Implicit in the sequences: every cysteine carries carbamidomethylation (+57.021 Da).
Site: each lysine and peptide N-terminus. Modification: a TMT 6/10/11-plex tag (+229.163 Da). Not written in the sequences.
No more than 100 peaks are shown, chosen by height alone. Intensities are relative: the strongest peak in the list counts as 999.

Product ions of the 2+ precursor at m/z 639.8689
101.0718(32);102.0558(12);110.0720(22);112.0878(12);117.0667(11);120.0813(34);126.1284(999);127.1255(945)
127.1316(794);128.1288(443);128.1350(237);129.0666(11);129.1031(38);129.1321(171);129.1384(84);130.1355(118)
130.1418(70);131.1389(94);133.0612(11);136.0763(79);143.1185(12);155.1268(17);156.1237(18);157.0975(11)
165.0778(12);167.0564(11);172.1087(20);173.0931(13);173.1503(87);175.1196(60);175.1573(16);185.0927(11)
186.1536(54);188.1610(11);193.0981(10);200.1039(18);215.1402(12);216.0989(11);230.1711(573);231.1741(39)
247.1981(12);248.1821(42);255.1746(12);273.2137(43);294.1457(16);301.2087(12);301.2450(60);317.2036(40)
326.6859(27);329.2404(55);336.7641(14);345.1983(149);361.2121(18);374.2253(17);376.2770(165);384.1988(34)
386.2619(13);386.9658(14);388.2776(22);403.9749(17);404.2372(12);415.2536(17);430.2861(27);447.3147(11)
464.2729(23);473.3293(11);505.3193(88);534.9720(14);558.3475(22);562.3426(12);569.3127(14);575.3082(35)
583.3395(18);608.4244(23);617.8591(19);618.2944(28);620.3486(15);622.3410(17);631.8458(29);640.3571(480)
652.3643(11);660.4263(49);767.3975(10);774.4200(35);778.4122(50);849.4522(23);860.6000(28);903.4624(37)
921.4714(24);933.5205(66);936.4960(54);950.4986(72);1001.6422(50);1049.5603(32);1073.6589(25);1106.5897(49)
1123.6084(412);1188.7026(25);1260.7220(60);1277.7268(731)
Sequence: VTAGTDEK
Estimated confidence: confident
Runners-up: nothing close
Modifications: only the fixed ones; Formula: C49[13C]8H97N11[15N]2O19; Precursor error: -0.0 ppm; Cleavages seen: 7 of 7; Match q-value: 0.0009; Neutral mass: 1277.723 Da; Termini: one end was not made by the enzyme; Order not fixed by the main ion series: none
Peak assignments: 102.0558 imm E; 126.1284 reporter; 127.1255 reporter; 127.1316 reporter; 128.1288 reporter; 128.1350 reporter; 129.1321 reporter; 129.1384 reporter; 130.1355 reporter; 130.1418 reporter; 131.1389 reporter; 230.1711 intact tag; 231.1741 intact tag isotope; 301.2450 a1; 329.2404 b1; 376.2770 y1; 430.2861 b2; 473.3293 a3; 505.3193 y2; 558.3475 b4; 620.3486 y3; 774.4200 b6; 778.4122 y5; 849.4522 y6; 903.4624 b7; 950.4986 y7

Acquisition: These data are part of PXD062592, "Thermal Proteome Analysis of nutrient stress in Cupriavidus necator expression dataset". The sample is from Cupriavidus necator H16. The sample: strain: H16; material: cells. Enzyme: trypsin. These spectra were measured on Q Exactive. Multiply charged fragments may be listed at their singly charged m/z, since the data were charge-deconvoluted.